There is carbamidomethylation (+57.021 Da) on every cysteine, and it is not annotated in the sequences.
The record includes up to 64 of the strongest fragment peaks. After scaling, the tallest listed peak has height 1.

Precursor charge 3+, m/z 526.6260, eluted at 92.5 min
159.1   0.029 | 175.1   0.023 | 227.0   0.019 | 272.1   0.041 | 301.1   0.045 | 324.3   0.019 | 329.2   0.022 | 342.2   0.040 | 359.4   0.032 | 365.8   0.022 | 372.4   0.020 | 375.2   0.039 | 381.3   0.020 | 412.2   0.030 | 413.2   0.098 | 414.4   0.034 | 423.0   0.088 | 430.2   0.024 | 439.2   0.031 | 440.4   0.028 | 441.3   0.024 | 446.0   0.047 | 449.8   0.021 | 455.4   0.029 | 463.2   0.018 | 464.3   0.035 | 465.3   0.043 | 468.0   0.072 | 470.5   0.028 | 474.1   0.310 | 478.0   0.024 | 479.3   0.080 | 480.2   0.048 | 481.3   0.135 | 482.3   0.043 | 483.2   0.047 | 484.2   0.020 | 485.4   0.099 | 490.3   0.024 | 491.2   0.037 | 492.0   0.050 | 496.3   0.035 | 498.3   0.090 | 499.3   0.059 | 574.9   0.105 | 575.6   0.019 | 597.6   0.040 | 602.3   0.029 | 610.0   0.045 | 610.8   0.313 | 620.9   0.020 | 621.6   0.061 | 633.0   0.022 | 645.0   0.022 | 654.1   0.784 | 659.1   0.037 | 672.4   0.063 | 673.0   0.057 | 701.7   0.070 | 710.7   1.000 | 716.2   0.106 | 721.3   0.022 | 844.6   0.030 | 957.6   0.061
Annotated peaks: 175.1 = y1 +R, 375.2 = y3 +SL, 446.0 = y7^2, 574.9 = y9^2 +EE, 610.8 = y10^2 +A, 654.1 = y11^2 +S, 710.7 = y12^2 +L, 474.1 = y12^3, 159.1 = b2 +SA, 272.1 = b3 +L, 430.2 = b5 +SA, 423.0 = b8^2 +EER, 957.6 = b9 +L, 479.3 = b9^2, 412.2 = b5-H2O
Rank 1: SALSAEERLVFSLR, very strong, 98%
Modifications: none
Theoretical neutral mass: 1576.8573 Da
Precursor mass error: -0.7 ppm
Intensity explained: 59%
Bond coverage: 9 of 13
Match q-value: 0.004
Source protein: Zona pellucida sperm-binding protein 3 (ZP3, P79762)
Position in protein: 174-187
Taxon: Gallus gallus
Precursor neutral mass: 1576.856 Da
Order not shown by the fragments: S1-A2, V10-F11, S12-L13

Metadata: Species: Gallus gallus. Recorded for this sample: strain: Lohmann Tradition laying hens; material: egg vitelline membrane; time: 28 days storage; treatment: storage at 20 °C. For digestion, trypsin was used. Spectrometer: LTQ Orbitrap Velos. Fragment m/z values are accurate only to about 0.5.